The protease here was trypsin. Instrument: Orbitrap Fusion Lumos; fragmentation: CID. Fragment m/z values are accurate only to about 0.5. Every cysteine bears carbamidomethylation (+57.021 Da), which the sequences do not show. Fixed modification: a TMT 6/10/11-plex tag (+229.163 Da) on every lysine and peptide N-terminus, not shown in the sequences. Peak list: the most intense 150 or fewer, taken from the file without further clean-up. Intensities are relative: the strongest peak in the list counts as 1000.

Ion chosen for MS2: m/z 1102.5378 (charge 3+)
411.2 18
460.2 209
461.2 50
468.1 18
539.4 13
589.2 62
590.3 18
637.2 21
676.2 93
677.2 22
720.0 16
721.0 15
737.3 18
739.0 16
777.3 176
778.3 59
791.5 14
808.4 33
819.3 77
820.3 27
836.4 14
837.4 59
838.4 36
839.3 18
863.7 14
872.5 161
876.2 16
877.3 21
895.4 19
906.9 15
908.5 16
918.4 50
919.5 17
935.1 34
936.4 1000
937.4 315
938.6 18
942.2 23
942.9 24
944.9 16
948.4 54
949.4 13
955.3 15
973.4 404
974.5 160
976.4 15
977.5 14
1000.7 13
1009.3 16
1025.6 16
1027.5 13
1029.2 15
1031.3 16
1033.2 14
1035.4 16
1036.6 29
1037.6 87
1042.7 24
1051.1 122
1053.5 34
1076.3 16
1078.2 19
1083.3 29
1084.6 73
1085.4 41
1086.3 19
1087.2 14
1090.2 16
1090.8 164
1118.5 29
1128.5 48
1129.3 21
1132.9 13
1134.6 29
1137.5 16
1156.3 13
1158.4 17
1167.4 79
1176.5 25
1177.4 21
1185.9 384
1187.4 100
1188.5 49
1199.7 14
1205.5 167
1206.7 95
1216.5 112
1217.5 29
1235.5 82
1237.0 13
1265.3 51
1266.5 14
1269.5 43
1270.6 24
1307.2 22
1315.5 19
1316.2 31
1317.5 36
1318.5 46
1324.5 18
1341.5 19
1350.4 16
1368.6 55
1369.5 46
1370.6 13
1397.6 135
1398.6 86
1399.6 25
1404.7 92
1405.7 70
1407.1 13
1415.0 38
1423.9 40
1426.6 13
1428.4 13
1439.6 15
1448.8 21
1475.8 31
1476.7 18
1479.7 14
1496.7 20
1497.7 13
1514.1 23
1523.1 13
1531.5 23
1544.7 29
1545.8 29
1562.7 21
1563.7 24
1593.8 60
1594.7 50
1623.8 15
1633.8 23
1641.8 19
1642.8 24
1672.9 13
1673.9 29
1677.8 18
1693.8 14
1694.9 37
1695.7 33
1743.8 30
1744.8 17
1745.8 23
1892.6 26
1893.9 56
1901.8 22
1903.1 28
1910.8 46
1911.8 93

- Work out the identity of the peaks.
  [(460.2, "y4"), (589.2, "y5 +E"), (676.2, "y6 +S"), (777.3, "y7 +T"), (973.4, "y9 +PV"), (1216.5, "y11 +DQ"), (1317.5, "y12 +T"), (1404.7, "y13 +S"), (1475.8, "y14 +A"), (1562.7, "y15 +S"), (1633.8, "y16 +A"), (1051.1, "y20^2"), (1185.9, "y23^2 +PTA"), (1235.5, "y24^2 +V"), (637.2, "b3 +T(+79.97)PE"), (837.4, "b5 +TV"), (936.4, "b6 +V"), (1134.6, "b8 +PT"), (1205.5, "b9 +A"), (1544.7, "b12 +PEL"), (1743.8, "b14 +QA"), (1901.8, "b16 +SA"), (808.4, "y16-H2O^2"), (819.3, "b5-H2O"), (918.4, "b6-H2O"), (1187.4, "b9-H2O"), (872.5, "b14^2 or y17-H2O^2"), (461.2, "y4 13C"), (590.3, "y5 13C"), (677.2, "y6 13C"), (778.3, "y7 13C"), (820.3, "b5-H2O 13C"), (919.5, "b6-H2O 13C"), (937.4, "b6 13C"), (974.5, "y9 13C"), (1188.5, "b9-H2O 13C"), (1206.7, "b9 13C"), (1217.5, "y11 13C"), (1405.7, "y13 13C"), (1476.7, "y14 13C"), (1545.8, "b12 13C"), (1563.7, "y15 13C"), (1744.8, "b14 13C")]

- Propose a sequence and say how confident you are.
  1. T(+79.97)PETVVPTAPELQASASTDQPVTSEPTSR (0.95)

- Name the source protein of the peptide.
  Mediator of DNA damage checkpoint protein 1 (MDC1, Q14676), residues 1485 to 1513.

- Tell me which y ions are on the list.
  y4, y5, y6, y7, y9, y11, y12, y13, y14, y15, y16, y20, y23 and y24.